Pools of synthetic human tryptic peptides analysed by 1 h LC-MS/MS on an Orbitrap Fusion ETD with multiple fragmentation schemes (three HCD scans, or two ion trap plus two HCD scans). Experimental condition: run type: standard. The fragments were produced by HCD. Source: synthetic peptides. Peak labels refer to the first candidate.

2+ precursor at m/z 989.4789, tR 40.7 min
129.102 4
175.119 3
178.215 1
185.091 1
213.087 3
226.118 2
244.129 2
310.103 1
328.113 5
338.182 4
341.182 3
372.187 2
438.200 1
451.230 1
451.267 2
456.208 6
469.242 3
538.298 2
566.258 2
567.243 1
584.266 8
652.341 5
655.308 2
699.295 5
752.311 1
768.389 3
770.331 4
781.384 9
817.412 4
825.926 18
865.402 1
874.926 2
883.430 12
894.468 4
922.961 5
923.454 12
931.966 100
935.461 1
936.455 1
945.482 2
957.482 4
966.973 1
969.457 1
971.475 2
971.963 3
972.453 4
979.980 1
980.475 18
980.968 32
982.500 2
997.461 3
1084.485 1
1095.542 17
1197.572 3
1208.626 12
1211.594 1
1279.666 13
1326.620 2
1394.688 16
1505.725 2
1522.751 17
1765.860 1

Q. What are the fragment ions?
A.
  175.119 y1 +R
  338.182 y2 +Y
  451.267 y3 +I
  538.298 y4 +S
  652.341 y5 +N
  781.384 y6 +E
  894.468 y7 +I
  1095.542 y9 +NS
  1208.626 y10 +L
  1279.666 y11 +A
  1394.688 y12 +D
  1522.751 y13 +Q
  825.926 y14++ +K
  1765.860 y15 +D
  931.966 y16++ +P
  213.087 b2 +DP
  328.113 b3 +D
  456.208 b4 +K
  584.266 b5 +Q
  699.295 b6 +D
  770.331 b7 +A
  997.461 b9 +LN
  1084.485 b10 +S
  1197.572 b11 +I
  1326.620 b12 +E
  1505.725 y13-NH3
  817.412 y14-NH3++
  874.926 y15-NH3++
  922.961 y16-H2O++
  923.454 y16-NH3++
  310.103 b3-H2O
  438.200 b4-H2O
  566.258 b5-H2O
  567.243 b5-NH3
  865.402 b8-H2O
  185.091 a2
  969.457 a9
  980.475 p-H2O++
  980.968 p-NH3++
  244.129 DK internal
  341.182 PDK internal
  372.187 DKQ internal
  469.242 PDKQ internal
  655.308 PDKQDA internal

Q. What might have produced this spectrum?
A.
1. DPDKQDALNSIENSIYR (almost certain, 99%)